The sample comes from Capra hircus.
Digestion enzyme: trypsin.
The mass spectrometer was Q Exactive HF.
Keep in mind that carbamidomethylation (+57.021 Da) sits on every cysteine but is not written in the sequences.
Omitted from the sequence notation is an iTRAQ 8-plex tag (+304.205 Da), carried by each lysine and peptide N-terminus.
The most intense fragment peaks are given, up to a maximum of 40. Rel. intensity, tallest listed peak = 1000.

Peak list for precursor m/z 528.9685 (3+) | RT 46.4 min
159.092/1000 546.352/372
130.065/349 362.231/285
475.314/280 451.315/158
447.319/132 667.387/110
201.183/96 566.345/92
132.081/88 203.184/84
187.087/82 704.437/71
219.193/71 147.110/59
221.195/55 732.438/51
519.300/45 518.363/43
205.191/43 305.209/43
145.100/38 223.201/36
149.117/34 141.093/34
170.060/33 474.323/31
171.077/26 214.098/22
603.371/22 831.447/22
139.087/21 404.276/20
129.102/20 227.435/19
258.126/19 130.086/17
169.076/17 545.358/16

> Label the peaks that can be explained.
451.315: y1 +K | 566.345: y2 +D | 667.387: y3 +T | 362.231: b1 +G | 475.314: b2 +I | 546.352: b3 +A | 732.438: b4 +W | 447.319: a2 | 518.363: a3 | 704.437: a4 | 159.092: imm. W | 305.209: tag ion

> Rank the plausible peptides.
GIAWWTDK (prob. 0.99)

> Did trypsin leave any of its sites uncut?
Missed cleavages: none.

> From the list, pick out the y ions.
y1, y2 and y3.